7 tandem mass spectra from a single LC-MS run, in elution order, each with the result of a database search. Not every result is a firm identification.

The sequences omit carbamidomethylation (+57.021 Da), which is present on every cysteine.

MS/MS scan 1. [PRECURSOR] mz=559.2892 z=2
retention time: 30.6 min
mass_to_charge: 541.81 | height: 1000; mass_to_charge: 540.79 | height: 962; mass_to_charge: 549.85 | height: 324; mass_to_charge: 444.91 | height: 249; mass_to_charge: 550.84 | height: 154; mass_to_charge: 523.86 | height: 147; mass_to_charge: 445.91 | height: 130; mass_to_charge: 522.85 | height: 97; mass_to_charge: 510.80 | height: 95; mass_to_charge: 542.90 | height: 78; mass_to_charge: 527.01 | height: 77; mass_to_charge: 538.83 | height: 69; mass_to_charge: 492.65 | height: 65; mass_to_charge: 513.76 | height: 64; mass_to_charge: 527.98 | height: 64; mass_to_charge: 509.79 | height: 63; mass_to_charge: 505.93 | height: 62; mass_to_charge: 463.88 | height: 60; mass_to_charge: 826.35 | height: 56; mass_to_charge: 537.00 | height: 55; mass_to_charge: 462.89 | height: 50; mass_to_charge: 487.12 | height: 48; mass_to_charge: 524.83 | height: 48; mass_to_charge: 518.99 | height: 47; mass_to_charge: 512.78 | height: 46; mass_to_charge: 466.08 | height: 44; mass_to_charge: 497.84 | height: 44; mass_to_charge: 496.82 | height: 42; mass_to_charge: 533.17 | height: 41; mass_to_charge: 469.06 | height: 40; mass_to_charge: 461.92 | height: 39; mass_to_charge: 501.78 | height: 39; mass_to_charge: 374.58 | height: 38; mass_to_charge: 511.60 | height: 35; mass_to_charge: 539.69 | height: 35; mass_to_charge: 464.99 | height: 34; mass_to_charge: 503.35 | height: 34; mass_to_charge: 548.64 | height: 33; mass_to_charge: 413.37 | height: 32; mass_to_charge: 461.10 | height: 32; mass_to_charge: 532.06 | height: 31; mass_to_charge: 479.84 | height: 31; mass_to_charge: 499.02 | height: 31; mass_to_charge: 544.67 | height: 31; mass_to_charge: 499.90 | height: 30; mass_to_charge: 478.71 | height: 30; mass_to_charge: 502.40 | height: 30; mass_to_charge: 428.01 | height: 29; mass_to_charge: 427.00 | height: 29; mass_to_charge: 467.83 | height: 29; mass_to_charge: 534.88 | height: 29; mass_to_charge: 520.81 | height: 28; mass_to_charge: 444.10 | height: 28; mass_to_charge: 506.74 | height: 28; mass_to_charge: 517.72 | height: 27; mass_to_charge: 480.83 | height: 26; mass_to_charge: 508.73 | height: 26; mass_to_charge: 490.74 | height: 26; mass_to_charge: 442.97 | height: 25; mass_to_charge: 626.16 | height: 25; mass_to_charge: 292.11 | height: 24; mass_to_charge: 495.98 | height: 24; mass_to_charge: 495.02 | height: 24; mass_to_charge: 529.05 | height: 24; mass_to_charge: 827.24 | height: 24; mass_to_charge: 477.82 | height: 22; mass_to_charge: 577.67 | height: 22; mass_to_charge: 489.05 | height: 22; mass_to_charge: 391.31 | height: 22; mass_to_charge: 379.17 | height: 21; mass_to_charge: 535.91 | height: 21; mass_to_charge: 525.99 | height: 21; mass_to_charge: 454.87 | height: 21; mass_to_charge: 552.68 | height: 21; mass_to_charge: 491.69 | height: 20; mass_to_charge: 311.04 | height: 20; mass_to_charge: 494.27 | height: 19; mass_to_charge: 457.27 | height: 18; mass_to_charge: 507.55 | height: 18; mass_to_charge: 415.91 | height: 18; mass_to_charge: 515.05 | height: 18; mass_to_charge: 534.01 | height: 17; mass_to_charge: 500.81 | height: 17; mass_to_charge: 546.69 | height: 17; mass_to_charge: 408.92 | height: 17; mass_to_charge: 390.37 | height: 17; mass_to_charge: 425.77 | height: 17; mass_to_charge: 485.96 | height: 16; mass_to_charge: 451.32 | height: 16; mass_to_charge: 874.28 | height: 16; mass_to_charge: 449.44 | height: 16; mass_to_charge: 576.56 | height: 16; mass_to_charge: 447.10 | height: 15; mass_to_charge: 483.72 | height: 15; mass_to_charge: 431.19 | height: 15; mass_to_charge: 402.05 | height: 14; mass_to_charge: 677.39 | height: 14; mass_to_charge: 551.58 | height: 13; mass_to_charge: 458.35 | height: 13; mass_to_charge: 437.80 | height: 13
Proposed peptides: none found

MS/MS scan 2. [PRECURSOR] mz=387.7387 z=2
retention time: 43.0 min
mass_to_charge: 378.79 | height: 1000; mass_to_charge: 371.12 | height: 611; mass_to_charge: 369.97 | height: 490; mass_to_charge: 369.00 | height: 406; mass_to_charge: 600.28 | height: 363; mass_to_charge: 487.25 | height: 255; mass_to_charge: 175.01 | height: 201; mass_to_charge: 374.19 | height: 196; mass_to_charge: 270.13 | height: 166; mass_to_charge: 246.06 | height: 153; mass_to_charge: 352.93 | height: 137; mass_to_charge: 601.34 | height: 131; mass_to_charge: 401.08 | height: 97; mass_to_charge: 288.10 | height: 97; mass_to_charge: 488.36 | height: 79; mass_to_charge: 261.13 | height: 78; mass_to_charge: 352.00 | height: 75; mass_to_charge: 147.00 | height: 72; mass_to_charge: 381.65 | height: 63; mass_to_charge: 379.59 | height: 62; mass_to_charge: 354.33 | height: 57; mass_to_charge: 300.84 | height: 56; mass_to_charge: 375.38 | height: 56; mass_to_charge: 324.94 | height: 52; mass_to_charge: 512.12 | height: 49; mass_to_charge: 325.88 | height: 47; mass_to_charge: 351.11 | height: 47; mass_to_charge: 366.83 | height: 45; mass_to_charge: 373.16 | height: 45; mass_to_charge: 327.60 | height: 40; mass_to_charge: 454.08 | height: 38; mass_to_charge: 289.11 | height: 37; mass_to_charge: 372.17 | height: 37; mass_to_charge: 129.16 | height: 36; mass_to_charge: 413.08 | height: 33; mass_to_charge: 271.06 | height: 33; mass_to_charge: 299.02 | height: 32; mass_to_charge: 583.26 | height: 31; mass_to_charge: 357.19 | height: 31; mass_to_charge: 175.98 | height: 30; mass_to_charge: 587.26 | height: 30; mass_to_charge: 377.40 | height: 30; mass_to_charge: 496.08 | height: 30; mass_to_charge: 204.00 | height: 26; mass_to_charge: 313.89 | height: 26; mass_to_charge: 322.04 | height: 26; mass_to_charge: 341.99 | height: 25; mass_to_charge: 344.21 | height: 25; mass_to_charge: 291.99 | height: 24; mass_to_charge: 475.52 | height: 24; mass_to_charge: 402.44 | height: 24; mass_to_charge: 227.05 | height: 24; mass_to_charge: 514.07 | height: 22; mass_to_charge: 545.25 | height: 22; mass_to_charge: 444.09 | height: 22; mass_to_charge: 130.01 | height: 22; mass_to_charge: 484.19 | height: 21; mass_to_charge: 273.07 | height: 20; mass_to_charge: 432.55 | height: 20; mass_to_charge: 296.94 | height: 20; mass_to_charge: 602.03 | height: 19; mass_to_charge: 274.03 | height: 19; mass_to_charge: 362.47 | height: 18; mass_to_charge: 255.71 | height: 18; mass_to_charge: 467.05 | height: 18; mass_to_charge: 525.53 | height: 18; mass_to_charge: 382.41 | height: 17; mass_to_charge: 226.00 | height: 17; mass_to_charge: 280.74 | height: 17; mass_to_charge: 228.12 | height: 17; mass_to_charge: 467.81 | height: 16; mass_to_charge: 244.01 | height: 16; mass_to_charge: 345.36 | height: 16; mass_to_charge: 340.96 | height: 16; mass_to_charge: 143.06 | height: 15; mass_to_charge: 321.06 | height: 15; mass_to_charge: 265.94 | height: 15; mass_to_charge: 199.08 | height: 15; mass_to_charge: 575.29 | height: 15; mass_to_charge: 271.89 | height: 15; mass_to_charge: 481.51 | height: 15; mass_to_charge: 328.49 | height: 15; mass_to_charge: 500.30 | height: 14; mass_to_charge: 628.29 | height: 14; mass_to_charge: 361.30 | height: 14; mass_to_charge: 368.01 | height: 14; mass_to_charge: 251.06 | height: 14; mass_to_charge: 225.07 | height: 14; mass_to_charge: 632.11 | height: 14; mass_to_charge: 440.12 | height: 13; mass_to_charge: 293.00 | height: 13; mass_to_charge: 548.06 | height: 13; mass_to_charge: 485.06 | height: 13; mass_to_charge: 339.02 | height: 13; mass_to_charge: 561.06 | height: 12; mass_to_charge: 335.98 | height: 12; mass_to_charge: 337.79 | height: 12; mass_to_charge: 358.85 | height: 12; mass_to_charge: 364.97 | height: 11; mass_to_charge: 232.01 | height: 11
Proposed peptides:
- SSLIINK: 0.85
Error: -2.4 ppm
Assignments:
175.01	b2
261.13	y2
270.13	b3-H2O
288.10	b3
357.19	y3-NH3
374.19	y3
375.38	y3 13C
378.79	p-H2O^2
401.08	b4
487.25	y4
488.36	y4 13C
600.28	y5
601.34	y5 13C

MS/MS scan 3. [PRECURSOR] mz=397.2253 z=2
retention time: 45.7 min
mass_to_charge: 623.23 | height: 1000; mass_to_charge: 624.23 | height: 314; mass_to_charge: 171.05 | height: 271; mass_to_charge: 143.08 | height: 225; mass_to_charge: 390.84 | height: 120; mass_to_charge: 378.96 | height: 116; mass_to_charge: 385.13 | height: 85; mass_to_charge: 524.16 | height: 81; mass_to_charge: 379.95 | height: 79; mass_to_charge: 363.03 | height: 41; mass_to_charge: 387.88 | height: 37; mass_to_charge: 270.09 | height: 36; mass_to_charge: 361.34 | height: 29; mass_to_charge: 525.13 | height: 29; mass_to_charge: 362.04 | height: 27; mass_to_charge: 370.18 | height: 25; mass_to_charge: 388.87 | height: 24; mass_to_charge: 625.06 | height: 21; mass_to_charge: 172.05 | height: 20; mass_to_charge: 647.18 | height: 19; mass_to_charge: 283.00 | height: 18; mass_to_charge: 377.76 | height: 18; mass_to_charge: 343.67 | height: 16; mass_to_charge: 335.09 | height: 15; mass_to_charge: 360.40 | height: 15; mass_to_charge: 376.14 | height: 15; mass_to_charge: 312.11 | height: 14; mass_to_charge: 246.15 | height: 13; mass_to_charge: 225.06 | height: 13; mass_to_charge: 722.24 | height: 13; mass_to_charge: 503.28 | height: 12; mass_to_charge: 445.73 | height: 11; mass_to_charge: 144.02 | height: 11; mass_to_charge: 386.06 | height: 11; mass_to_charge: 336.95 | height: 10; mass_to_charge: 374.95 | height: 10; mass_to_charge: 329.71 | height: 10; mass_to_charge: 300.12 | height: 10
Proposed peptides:
- AVVDYVK: 0.90
Error: -2.7 ppm
Assignments:
143.08	a2
171.05	b2
270.09	b3
385.13	b4
386.06	b4 13C
524.16	y4
525.13	y4 13C
623.23	y5
624.23	y5 13C

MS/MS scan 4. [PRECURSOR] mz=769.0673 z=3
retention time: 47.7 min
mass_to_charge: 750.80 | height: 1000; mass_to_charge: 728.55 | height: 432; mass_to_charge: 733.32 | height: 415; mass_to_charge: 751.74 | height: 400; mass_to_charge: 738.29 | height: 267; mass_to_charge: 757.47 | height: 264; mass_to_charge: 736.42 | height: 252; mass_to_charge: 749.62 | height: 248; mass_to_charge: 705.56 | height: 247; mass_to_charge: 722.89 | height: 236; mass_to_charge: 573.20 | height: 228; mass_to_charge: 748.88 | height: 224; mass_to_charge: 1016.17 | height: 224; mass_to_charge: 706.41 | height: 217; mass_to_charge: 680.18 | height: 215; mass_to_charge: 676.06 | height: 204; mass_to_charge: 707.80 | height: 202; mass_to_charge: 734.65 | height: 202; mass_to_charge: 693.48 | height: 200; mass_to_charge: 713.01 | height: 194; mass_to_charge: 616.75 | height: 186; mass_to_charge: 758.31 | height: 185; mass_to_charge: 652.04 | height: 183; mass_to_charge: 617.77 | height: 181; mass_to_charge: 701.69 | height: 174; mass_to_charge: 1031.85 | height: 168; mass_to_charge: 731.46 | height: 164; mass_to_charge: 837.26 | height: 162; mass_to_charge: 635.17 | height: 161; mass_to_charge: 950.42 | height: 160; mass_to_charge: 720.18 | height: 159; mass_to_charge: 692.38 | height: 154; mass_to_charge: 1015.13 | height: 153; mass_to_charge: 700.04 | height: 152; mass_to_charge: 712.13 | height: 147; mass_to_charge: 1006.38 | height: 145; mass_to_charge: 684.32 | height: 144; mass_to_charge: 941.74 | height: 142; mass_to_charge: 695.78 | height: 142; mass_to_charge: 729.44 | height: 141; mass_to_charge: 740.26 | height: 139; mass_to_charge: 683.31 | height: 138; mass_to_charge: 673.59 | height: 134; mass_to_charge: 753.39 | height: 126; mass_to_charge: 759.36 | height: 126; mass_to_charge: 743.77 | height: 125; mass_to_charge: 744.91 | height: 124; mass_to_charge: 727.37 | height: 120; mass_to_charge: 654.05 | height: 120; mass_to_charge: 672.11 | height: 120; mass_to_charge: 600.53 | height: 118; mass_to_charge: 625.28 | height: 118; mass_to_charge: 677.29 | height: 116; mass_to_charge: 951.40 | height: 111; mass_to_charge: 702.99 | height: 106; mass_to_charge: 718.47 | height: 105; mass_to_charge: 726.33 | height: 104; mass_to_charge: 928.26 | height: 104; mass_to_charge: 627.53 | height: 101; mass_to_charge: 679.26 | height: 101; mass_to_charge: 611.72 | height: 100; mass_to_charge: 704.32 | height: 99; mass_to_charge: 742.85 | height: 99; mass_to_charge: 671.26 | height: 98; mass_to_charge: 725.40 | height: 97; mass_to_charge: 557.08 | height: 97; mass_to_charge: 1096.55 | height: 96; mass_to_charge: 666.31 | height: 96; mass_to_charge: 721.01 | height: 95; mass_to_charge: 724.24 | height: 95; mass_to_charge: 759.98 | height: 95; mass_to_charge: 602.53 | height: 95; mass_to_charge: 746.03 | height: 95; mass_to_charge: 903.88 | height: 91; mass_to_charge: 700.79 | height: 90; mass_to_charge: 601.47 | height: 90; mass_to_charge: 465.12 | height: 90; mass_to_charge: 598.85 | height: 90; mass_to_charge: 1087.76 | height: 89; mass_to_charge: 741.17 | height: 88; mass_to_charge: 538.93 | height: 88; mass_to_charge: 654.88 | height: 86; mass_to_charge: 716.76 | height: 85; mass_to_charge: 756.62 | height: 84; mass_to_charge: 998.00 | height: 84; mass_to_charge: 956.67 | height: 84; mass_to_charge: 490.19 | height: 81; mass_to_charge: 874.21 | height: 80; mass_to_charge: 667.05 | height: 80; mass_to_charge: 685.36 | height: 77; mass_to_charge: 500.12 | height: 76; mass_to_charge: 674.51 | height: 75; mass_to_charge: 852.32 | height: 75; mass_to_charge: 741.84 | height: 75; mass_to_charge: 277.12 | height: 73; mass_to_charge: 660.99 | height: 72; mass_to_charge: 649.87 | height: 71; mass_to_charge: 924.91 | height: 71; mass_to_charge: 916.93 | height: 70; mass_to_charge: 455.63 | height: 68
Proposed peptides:
- LYENLEEKNEDSIIDKKPK: 0.65
Assignments:
277.12	b2
500.12	y4
728.55	y6
729.44	y6 13C
733.32	b12^2
1015.13	y17^2
1096.55	y18^2

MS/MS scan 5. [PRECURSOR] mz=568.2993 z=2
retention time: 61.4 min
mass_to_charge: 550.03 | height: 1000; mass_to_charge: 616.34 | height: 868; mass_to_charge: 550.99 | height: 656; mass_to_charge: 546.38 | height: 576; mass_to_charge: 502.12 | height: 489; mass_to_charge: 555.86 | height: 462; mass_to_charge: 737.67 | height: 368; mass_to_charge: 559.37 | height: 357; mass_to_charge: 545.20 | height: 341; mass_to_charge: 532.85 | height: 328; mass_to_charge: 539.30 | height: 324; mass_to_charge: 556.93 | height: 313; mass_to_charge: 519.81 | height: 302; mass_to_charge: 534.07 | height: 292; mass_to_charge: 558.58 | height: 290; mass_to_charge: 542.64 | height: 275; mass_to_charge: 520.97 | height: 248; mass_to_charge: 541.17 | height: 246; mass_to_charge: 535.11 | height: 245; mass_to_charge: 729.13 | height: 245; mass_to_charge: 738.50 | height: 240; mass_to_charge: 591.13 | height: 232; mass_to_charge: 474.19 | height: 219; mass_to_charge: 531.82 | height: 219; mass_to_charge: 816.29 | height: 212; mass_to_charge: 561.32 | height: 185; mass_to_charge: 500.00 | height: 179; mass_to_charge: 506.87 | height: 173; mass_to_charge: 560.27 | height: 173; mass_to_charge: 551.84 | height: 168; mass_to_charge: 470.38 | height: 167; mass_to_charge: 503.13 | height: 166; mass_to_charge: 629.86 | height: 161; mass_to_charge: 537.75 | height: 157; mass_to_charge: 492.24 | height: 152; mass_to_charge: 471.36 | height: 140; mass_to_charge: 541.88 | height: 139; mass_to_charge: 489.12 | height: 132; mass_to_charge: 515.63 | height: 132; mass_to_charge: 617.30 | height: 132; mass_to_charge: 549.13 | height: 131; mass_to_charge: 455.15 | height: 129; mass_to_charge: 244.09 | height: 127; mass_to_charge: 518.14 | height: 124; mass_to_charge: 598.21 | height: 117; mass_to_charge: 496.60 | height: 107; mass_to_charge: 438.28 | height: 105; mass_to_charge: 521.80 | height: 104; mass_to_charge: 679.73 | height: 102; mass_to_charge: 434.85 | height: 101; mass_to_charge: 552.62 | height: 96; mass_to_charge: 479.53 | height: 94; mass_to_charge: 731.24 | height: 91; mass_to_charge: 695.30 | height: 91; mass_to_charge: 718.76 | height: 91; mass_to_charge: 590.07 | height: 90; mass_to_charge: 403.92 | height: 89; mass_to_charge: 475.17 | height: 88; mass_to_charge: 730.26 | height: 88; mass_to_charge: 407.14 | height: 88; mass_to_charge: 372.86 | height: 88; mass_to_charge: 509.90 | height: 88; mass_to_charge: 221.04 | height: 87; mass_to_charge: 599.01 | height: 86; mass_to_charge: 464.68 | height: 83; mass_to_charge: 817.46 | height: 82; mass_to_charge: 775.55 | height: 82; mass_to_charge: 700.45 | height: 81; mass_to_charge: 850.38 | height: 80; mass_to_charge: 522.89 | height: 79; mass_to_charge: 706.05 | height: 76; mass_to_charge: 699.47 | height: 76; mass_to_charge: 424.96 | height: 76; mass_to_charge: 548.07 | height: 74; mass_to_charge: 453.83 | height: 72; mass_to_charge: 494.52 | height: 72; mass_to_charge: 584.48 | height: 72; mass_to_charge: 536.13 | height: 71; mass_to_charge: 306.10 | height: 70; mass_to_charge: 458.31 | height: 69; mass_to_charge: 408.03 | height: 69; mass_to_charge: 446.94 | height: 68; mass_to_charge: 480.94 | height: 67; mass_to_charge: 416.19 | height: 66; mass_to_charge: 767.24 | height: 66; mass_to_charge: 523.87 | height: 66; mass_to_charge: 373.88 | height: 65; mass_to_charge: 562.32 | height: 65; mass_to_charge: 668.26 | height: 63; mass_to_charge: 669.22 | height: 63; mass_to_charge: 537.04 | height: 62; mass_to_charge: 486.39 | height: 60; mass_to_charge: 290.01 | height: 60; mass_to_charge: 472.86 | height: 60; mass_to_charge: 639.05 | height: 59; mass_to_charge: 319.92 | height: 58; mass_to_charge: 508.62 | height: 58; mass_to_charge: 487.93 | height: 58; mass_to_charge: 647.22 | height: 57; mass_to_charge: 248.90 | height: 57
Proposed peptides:
- YGVSIAPAAMR: 0.85
Error: -1.3 ppm
Assignments:
221.04	b2
306.10	y2
319.92	b3
407.14	b4
502.12	b5-H2O
503.13	b5-H2O 13C
545.20	y5
559.37	p-H2O^2
591.13	b6
616.34	y6
617.30	y6 13C
729.13	y7
730.26	y7 13C
816.29	y8
817.46	y8 13C

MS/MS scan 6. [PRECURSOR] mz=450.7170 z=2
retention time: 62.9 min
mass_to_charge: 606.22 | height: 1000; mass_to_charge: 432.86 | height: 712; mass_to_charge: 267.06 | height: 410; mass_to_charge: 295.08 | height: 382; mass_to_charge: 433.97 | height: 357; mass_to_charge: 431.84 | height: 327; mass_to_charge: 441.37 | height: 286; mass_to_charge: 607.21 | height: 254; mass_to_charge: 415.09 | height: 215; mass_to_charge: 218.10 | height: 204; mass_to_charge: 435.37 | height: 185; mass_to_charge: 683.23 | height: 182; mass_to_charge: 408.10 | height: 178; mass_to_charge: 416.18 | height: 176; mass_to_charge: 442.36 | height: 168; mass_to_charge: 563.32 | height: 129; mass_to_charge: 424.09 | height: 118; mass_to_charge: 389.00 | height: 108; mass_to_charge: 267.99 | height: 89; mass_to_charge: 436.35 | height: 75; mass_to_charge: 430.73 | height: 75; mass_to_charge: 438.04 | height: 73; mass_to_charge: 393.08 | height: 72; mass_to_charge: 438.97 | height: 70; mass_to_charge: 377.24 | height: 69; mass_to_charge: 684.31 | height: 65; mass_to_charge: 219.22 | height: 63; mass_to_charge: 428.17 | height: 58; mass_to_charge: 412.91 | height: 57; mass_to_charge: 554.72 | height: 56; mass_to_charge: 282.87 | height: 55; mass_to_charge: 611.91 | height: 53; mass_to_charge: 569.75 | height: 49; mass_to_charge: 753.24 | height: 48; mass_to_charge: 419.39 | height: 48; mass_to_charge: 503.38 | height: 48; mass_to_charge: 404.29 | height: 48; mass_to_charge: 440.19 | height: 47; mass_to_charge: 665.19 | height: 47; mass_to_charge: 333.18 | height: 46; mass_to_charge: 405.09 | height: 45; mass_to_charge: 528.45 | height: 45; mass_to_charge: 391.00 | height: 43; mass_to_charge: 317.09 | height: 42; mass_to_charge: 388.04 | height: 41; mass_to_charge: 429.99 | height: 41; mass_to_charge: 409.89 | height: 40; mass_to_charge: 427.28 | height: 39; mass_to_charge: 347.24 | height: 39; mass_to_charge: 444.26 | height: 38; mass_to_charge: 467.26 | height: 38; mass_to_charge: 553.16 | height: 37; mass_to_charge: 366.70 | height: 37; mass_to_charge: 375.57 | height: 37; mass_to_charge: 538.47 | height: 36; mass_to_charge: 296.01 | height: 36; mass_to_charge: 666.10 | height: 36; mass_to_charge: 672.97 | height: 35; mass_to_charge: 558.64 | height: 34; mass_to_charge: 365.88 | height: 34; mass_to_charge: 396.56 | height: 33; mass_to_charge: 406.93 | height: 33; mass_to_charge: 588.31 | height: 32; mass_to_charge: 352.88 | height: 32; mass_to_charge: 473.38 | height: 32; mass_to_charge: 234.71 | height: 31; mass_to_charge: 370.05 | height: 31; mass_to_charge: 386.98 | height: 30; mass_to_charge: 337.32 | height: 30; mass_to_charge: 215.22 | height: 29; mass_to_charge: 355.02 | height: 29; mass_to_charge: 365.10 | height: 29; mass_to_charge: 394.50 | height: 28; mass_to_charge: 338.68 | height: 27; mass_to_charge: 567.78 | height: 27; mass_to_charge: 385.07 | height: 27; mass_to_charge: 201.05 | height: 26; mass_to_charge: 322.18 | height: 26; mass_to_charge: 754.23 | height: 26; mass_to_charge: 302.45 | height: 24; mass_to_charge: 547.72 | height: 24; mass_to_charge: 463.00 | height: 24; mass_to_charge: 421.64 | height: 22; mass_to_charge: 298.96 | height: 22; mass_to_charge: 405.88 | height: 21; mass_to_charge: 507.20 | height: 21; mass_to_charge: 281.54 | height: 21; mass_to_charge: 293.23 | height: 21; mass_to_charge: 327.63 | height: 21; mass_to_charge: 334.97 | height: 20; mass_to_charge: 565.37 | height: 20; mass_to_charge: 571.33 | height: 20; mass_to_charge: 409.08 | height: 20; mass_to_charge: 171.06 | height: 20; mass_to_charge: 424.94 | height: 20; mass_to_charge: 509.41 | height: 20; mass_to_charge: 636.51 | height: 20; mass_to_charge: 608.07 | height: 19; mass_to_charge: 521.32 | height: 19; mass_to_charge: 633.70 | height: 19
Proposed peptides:
- FFCLDAK: 0.40
Assignments:
218.10	y2
267.06	a2
295.08	b2
333.18	y3
606.22	y5
607.21	y5 13C
665.19	b5-H2O
683.23	b5
684.31	b5 13C

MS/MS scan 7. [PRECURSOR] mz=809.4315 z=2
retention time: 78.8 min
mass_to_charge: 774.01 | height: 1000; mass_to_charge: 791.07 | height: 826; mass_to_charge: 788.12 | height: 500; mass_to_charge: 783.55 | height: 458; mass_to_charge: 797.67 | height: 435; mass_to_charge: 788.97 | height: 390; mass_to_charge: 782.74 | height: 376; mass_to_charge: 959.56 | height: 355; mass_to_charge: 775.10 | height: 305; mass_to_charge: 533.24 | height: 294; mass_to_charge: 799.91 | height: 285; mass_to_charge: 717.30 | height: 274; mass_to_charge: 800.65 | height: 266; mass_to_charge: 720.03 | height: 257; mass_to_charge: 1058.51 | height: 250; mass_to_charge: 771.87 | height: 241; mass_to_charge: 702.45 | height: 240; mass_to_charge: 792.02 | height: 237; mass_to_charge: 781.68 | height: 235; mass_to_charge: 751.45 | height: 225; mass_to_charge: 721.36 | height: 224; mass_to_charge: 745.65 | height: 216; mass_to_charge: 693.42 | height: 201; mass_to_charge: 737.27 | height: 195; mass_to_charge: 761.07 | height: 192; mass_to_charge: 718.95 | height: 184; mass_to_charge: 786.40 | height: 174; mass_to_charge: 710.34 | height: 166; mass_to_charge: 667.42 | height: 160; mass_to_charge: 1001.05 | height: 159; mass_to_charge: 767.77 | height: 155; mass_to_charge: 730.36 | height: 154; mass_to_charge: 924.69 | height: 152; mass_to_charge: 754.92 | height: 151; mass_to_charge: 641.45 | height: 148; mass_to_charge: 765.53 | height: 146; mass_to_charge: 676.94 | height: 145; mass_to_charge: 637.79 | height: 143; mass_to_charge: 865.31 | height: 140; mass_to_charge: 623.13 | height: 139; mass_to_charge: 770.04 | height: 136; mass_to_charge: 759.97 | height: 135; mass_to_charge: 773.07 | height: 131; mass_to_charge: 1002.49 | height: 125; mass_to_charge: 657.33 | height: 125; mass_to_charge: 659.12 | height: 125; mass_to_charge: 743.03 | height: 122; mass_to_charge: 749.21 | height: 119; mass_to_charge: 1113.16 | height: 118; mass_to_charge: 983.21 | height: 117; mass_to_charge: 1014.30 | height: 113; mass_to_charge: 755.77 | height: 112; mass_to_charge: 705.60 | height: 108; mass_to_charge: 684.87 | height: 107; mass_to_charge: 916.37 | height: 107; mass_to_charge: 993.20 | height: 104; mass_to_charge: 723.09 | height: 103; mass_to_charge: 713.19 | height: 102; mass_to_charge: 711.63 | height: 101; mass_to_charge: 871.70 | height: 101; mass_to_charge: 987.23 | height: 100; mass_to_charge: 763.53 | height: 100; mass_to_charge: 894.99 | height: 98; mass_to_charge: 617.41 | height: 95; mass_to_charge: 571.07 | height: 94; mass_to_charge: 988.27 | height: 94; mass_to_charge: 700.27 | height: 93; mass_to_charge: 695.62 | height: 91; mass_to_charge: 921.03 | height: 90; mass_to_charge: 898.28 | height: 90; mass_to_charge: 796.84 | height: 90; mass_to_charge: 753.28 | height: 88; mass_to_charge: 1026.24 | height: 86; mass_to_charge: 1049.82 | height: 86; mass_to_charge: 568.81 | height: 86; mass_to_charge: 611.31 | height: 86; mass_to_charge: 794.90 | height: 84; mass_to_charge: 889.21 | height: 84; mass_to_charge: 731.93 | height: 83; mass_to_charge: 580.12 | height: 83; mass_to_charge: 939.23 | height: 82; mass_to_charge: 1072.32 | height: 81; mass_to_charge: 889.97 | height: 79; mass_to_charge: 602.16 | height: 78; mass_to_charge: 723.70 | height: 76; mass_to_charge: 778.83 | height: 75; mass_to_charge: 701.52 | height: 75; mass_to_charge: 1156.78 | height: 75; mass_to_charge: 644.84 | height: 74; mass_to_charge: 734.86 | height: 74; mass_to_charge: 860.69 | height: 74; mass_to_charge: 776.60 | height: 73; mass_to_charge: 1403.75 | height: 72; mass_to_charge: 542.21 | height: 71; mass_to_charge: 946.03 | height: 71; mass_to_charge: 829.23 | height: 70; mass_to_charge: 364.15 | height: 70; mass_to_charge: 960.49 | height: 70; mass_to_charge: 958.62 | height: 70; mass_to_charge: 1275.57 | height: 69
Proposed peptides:
- TIEDTVIEAIKEEK: 0.75
Assignments:
533.24	y4
542.21	b5-H2O
637.79	y11^2
659.12	b6
702.45	y12^2
717.30	y6
800.65	p-H2O^2
829.23	y7-NH3
959.56	y8
960.49	y8 13C
1058.51	y9
1403.75	y12

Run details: The sample comes from Pieris rapae rapae. The study characterizes the sperm proteome of the Cabbage White butterfly, comparing fertilizing eupyrene sperm with anucleate apyrene sperm. Sperm morphs were separated by panning from wild-caught adult males, pooled three males per biological replicate (six per morph), and analyzed label-free with technical replicates. The sample: health: wild-caught adult male. Digest: trypsin. Spectra were recorded on Orbitrap Fusion Lumos using CID fragmentation. The fragment scans are low resolution (about ±0.5 m/z).